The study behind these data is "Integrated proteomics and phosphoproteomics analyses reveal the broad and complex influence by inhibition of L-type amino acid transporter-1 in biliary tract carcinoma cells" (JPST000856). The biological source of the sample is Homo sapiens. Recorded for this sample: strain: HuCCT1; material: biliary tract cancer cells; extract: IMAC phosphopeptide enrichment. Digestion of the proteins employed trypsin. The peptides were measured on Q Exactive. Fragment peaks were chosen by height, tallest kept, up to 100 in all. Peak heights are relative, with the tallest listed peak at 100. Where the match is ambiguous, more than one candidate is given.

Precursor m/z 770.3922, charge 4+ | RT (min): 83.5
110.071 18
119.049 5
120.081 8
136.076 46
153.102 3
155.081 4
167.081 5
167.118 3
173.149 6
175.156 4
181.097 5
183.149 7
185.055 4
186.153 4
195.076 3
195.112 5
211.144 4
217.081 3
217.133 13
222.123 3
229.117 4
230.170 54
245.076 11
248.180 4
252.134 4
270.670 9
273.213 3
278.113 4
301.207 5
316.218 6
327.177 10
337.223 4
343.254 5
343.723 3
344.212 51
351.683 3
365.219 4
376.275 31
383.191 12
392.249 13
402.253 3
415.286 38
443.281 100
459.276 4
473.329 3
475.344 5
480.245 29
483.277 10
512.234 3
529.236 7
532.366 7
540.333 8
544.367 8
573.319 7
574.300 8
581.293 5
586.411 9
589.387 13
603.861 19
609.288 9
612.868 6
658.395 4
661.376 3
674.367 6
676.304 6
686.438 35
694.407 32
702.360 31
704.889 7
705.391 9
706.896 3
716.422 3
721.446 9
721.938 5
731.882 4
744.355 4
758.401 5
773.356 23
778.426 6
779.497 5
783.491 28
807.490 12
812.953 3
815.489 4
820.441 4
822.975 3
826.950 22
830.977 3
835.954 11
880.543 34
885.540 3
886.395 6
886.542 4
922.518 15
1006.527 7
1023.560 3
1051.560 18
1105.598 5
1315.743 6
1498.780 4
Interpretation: [TMT6plex]-NVPPGLDEYNPFSDSRT[Phospho]PPPGGVK[TMT6plex]
Assignment confidence: moderate, 65%
Not ruled out: [TMT6plex]-NVPPGLDEYNPFSDS[Phospho]RTPPPGGVK[TMT6plex], very weak, 30%
Too few site-determining ions to place the modification firmly.
Protein match: Secretory carrier-associated membrane protein 1 (SCAMP1, O15126)
Observed mass: 3077.540 Da
Interpreted peaks (best match): 120.081 Imm-F; 136.076 Imm-Y; 155.081 int PG; 167.118 int PP-CO; 195.112 int PP; 217.081 int DE-CO; 229.117 int LD; 230.170 cleaved tag; 245.076 int DE; 252.134 int PPG; 278.113 int YN; 316.218 a1; 343.723 y5^2; 344.212 b1; 365.219 int PPGL; 376.275 y1; 383.191 int PGLD; 392.249 y6^2; 415.286 a2; 443.281 b2; 475.344 y2; 480.245 int PPGLD; 512.234 int PGLDE; 532.366 y3; 540.333 b3; 589.387 y4; 603.861 y10-H3PO4^2; 609.288 int PPGLDE; 661.376 y11-H3PO4^2; 686.438 y5; 694.407 b5; 704.889 y12-H3PO4^2; 705.391 y12-H3PO4^2 isotope; 778.426 y13-H3PO4^2; 779.497 a6; 783.491 y6; 807.490 b6; 826.950 y14-H3PO4^2; 880.543 y7; 922.518 b7; 1023.560 a8; 1051.560 b8